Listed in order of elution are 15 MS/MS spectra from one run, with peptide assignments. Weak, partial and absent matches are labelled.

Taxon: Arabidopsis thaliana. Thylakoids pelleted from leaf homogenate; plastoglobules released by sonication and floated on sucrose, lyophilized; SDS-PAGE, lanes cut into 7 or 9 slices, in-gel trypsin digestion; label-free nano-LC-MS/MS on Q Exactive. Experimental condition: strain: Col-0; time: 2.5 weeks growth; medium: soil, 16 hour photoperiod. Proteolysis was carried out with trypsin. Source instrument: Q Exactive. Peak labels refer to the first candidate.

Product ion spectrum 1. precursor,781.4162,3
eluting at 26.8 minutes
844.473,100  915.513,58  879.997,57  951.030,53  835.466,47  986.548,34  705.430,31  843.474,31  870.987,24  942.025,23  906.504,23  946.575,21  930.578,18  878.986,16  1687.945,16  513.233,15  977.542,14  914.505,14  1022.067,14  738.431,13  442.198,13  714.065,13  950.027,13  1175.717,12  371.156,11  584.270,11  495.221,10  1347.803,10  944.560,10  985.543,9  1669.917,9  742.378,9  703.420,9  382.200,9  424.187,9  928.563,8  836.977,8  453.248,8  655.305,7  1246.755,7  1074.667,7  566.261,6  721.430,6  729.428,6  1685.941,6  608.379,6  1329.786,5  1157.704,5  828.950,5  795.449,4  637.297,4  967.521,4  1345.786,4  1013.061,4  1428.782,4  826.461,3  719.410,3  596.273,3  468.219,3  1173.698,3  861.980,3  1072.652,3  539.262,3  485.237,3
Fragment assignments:
* 371.16 = b4
* 424.19 = b5-H2O
* 442.20 = b5
* 453.25 = internal-PAAAAA
* 485.24 = a6
* 495.22 = b6-H2O
* 513.23 = b6
* 566.26 = b7-H2O
* 584.27 = b7
* 608.38 = y6
* 637.30 = b8-H2O
* 655.31 = b8
* 714.07 = y23^3
* 721.43 = y7
* 729.43 = y15-H2O^2
* 738.43 = y15^2
* 835.47 = y17-H2O^2
* 844.47 = y17^2
* 870.99 = y18-H2O^2
* 880.00 = y18^2
* 906.50 = y19-H2O^2
* 915.51 = y19^2
* 942.03 = y20-H2O^2
* 946.58 = y9
* 951.03 = y20^2
* 977.54 = y21-H2O^2
* 986.55 = y21^2
* 1013.06 = y22-H2O^2
* 1022.07 = y22^2
* 1074.67 = y10
* 1157.70 = y11-H2O
* 1175.72 = y11
* 1246.76 = y12
* 1329.79 = y13-H2O
* 1347.80 = y13
* 1669.92 = y17-H2O
* 1687.95 = y17
ID: DSPAAAAAPDGATATKPKP(ox)PPIGPK, uncertain / DSPAAAAAPDGATATKP(ox)KPPPIGPK, outside chance
The peaks do not settle the modification site.
Observed mass: 2341.227 Da

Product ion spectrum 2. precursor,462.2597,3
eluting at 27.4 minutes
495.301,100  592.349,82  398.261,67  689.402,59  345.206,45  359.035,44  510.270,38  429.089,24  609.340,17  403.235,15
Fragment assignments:
* 345.21 = y7^2
* 495.30 = y5
* 510.27 = b5
* 592.35 = y6
* 609.34 = b6
* 689.40 = y7
ID: LANPNVSPPPPPGK, probable
Explained intensity: 69%
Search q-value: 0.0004
Observed mass: 1383.757 Da
Residues whose order the peaks leave open: L1-N5, P10-K14

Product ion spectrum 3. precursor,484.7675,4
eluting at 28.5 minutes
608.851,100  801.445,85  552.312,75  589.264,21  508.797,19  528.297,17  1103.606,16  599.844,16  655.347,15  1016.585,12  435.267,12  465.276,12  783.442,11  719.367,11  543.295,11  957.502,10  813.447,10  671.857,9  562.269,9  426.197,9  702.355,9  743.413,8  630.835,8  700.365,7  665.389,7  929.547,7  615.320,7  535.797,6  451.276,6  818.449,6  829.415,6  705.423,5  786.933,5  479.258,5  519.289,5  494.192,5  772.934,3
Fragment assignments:
* 465.28 = y7^2
* 508.80 = y8^2
* 543.30 = y9-H2O^2
* 552.31 = y9^2
* 589.26 = b5-H2O
* 599.84 = y10-H2O^2
* 608.85 = y10^2
* 655.35 = internal-PK(cam)DEK
* 665.39 = y11^2
* 702.36 = b6-H2O
* 772.93 = y13^2
* 783.44 = y6-H2O
* 801.45 = y6
* 929.55 = y7
* 1016.59 = y8
* 1103.61 = y9
ID: YDLNTIISSKPK(cam)DEKK, outside chance / YDLNTIISSKPKDEK(cam)K, outside chance
The peaks do not settle the modification site.
Observed mass: 1935.041 Da

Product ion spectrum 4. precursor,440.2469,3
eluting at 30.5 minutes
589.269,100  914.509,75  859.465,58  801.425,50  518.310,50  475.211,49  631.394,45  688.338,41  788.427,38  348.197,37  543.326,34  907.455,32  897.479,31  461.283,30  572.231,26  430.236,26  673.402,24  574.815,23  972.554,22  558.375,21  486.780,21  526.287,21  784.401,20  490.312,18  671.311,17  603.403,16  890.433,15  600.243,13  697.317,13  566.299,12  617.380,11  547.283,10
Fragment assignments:
* 490.31 = a5
* 518.31 = b5
* 526.29 = y9^2
* 566.30 = y10-NH3^2
* 574.82 = y10^2
* 589.27 = y5
* 603.40 = a6
* 631.39 = b6
* 671.31 = y6-NH3
* 688.34 = y6
* 784.40 = y7-NH3
* 801.43 = y7
* 897.48 = y8-NH3
* 914.51 = y8
ID: GLPHLIVNGDQR, secure
Explained intensity: 52%
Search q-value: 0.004
Observed mass: 1317.719 Da
Residues whose order the peaks leave open: G1-L2, N8-R12

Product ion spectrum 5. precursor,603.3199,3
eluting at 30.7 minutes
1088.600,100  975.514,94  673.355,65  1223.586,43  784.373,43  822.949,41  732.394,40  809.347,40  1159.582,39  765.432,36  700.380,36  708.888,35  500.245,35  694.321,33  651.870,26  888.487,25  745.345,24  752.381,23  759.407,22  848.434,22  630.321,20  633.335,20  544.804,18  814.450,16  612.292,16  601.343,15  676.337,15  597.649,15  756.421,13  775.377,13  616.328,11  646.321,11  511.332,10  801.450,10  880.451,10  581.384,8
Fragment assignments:
* 544.80 = y9^2
* 597.65 = precursor-NH3^3
* 601.34 = y10^2
* 651.87 = y11^2
* 673.36 = y5
* 700.38 = b12-H2O^2
* 708.89 = y12^2
* 765.43 = y13^2
* 801.45 = y6
* 822.95 = y14^2
* 888.49 = y7
* 975.51 = y8
* 1088.60 = y9
ID: YDLNTIISSKPK(cam)DEK, uncertain / YDLNTIISSKPKDE(cam)K, outside chance / YDLNTIISSKPKDEK(cam), outside chance
The peaks do not settle the modification site.
Observed mass: 1806.938 Da

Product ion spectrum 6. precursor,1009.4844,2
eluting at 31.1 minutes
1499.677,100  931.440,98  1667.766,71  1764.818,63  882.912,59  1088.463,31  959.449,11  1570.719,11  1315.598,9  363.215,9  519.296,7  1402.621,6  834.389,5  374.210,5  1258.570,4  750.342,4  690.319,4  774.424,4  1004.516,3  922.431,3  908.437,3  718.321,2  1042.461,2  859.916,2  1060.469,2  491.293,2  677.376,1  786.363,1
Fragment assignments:
* 519.30 = b6
* 690.32 = y6
* 750.34 = y15^2
* 834.39 = y17^2
* 882.91 = y18^2
* 922.43 = y19-H2O^2
* 931.44 = y19^2
* 1088.46 = y10
* 1258.57 = y12
* 1315.60 = y13
* 1402.62 = y14
* 1499.68 = y15
* 1570.72 = y16
* 1667.77 = y17
* 1764.82 = y18
ID: VGPPPAPSGGLPGT(fo)DNSDQAR, uncertain / VGPPPAPSGGLPGTDNS(fo)DQAR, outside chance
The peaks do not settle the modification site.
Observed mass: 2016.954 Da

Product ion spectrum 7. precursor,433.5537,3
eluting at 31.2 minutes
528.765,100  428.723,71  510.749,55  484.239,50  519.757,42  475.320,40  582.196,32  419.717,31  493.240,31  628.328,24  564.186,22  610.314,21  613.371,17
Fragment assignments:
* 419.72 = y7-H2O^2
* 428.72 = y7^2
* 475.32 = y4
* 484.24 = y8-H2O^2
* 493.24 = y8^2
* 519.76 = y9-H2O^2
* 528.77 = y9^2
* 564.19 = b5-H2O
* 582.20 = b5
ID: ELAEDIESLKK plus an aluminium ion in place of three protons (+23.958 Da), site not determined, probable
Observed mass: 1297.639 Da

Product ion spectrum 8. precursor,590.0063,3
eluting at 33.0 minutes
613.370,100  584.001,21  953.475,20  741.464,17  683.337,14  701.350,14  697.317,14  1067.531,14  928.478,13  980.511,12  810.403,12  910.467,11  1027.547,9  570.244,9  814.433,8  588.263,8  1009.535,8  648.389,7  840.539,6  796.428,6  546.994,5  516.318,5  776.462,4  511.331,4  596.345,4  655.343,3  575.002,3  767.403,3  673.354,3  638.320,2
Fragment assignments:
* 516.32 = y4
* 546.99 = y14^3
* 584.00 = precursor-H2O^3
* 588.26 = b5
* 596.35 = y5-NH3
* 613.37 = y5
* 648.39 = y11^2
* 673.35 = a6
* 683.34 = b6-H2O
* 701.35 = b6
* 741.46 = y6
* 776.46 = y13^2
* 796.43 = b7-H2O
* 814.43 = b7
* 840.54 = y7
* 910.47 = b8-H2O
* 928.48 = b8
* 1009.54 = b9-H2O
* 1027.55 = b9
ID: ESAK(cam)DIINVKPLIDR, favoured
Observed mass: 1766.997 Da

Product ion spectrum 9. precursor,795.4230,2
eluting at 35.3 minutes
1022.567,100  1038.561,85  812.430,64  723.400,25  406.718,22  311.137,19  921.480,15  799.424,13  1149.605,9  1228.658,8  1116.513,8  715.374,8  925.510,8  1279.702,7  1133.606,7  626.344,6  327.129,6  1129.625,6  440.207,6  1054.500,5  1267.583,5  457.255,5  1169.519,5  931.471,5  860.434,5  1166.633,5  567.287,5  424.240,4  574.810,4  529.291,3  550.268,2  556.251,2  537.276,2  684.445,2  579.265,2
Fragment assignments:
* 311.14 = b2
* 406.72 = y8^2
* 574.81 = y11-H2O^2
* 715.37 = y7
* 812.43 = y8
* 925.51 = y9
* 1038.56 = y10
* 1149.61 = y11-NH3
* 1166.63 = y11
* 1279.70 = y12
ID: FYLQP(ox)LPPTEAAAR, outside chance
Observed mass: 1588.831 Da

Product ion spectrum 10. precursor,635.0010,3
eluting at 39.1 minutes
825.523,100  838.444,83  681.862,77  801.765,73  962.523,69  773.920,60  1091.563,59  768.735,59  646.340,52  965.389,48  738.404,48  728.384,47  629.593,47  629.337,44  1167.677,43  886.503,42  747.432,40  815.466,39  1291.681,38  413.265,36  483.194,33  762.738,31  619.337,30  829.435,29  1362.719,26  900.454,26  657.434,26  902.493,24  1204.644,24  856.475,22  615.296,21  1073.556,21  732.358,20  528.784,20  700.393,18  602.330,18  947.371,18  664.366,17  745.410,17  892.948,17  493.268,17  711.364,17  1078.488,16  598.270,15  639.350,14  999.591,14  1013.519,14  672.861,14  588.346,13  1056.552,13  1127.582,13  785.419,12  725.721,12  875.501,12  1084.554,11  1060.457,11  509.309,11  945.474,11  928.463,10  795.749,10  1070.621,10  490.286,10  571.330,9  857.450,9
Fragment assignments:
* 413.27 = y9^2
* 657.43 = y7
* 825.52 = y9
* 965.39 = b9
* 1060.46 = b10-H2O
* 1078.49 = b10
* 1167.68 = y12
ID: VGQAIENNDLPAAGLVLGK, carrying an aluminium ion in place of three protons (+23.958 Da) at an undetermined site, uncertain
Observed mass: 1901.981 Da

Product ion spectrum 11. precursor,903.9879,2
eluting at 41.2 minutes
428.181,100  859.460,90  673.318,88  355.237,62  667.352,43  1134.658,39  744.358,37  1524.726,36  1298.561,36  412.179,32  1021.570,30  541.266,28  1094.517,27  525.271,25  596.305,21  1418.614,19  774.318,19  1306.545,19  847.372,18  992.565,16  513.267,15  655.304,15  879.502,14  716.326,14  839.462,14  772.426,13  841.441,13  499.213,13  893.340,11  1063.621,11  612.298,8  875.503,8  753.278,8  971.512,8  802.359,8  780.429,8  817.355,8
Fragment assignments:
* 355.24 = b3
* 428.18 = internal-PTND
* 525.27 = internal-PQGEL
* 541.27 = internal-PTNDI
* 596.31 = internal-PQGELA
* 655.30 = y6-H2O
* 673.32 = y6
* 744.36 = y7
* 879.50 = b8
* 1063.62 = b10
* 1134.66 = b11
ID: IIQLPQGELAAPTNDIN, probable
Explained intensity: 45%
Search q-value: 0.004
Observed mass: 1805.961 Da
Residues whose order the peaks leave open: I1-Q3, L4-E8, L9-A10, P12-N17

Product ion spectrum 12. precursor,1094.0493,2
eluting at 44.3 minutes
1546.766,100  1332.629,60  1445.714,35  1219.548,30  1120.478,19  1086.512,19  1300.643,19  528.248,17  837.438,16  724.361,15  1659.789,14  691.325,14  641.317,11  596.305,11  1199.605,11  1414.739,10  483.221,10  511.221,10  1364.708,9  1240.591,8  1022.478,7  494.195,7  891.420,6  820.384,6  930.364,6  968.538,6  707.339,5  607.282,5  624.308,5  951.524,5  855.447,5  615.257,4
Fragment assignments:
* 511.22 = b5-NH3
* 528.25 = b5
* 624.31 = b6-NH3
* 641.32 = b6
* 691.33 = y6
* 724.36 = b7-H2O
* 820.38 = y7
* 837.44 = b8-H2O
* 855.45 = b8
* 891.42 = y8
* 951.52 = b9-NH3
* 968.54 = b9
* 1120.48 = y10
* 1219.55 = y11
* 1332.63 = y12
* 1445.71 = y13
* 1546.77 = y14
ID: IGNNEITILVNDAEKNSDID, probable
Explained intensity: 71%
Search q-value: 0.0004
Observed mass: 2186.084 Da
Residues whose order the peaks leave open: I1-E5, N11-D12, K15-D20

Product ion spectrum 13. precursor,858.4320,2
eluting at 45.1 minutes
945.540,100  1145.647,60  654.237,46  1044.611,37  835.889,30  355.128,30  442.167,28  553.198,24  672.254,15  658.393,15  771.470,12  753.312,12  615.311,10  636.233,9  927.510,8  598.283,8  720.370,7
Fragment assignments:
* 355.13 = b2
* 442.17 = b3
* 553.20 = b4-H2O
* 654.24 = b5-H2O
* 658.39 = y6
* 672.25 = b5
* 753.31 = b6-H2O
* 771.47 = y7
* 927.51 = y9-H2O
* 945.54 = y9
* 1044.61 = y10
* 1145.65 = y11
ID: (fo)-YYSETVSSLNNVLAK, probable
Explained intensity: 86%
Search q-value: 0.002
Observed mass: 1714.849 Da
Residues whose order the peaks leave open: Y1-Y2, N10-K15

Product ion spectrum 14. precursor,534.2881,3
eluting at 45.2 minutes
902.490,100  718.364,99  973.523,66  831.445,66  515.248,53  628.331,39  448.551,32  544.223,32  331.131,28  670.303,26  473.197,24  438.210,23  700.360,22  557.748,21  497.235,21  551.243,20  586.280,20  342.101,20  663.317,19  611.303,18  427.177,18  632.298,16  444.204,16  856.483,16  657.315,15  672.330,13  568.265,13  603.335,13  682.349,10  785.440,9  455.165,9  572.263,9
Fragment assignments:
* 497.24 = b5-H2O
* 515.25 = b5
* 603.34 = y5
* 611.30 = b6-NH3
* 628.33 = b6
* 682.35 = b7-NH3
* 718.36 = y6
* 831.45 = y7
* 902.49 = y8
* 973.52 = y9
ID: ALDSQIAALS(fo)EDIVK, uncertain
Observed mass: 1599.842 Da

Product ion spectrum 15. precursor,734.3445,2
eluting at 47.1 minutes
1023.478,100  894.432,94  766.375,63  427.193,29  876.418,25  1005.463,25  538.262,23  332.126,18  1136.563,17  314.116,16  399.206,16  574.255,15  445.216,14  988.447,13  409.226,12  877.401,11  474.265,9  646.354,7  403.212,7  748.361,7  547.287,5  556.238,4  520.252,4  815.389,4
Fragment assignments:
* 314.12 = b3-H2O
* 332.13 = b3
* 409.23 = y3
* 427.19 = b4-H2O
* 445.22 = b4
* 520.25 = y4-H2O
* 538.26 = y4
* 556.24 = b5-H2O
* 574.26 = b5
* 748.36 = y6-H2O
* 766.38 = y6
* 815.39 = b7
* 876.42 = y7-H2O
* 877.40 = y7-NH3
* 894.43 = y7
* 1005.46 = y8-H2O
* 1023.48 = y8
* 1136.56 = y9
ID: FD(-h2o)SLEQLDEFSR, favoured / FDS(-h2o)LEQLDEFSR, outside chance
The peaks do not settle the modification site.
Observed mass: 1466.674 Da